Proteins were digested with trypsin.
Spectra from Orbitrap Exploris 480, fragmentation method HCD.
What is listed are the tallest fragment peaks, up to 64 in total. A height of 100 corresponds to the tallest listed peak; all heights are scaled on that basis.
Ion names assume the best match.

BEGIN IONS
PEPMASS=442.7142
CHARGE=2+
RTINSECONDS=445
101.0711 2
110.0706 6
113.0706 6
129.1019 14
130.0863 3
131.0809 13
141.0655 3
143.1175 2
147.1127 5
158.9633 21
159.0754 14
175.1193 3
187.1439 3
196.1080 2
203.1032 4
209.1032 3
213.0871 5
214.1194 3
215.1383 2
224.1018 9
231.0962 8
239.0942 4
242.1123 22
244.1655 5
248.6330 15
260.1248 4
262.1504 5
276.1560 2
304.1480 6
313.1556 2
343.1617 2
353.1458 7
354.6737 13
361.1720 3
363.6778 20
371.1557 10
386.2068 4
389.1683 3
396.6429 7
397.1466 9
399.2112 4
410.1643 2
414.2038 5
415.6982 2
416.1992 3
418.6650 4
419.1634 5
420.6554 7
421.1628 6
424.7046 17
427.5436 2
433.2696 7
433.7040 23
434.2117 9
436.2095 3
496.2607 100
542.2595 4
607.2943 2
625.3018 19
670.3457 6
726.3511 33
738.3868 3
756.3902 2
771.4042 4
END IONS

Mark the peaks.
H immonium (110.0706), a2 (131.0809), b2-H2O (141.0655), b2 (159.0754), y1 (175.1193), TT internal (203.1032), TE-H2O internal (213.0871), TE internal (231.0962), b3-H2O (242.1123), y4^2 (248.6330), b3 (260.1248), y2 (262.1504), y5-H2O^2 (304.1480), y5^2 (313.1556), y6-H2O^2 (354.6737), a4 (361.1720), y6^2 (363.6778), b4-H2O (371.1557), b4 (389.1683), y3 (399.2112), y7^2 (414.2038), p-H2O^2 (433.7040), y4 (496.2607), y5-H2O (607.2943), y5 (625.3018), y6 (726.3511)

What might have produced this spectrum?
GTTEPHSR
Match confidence: 99%

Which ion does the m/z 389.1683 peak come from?
The peak at m/z 389.1683 comes from b4, that is, the first 4 residues (GTTE), charge 1+.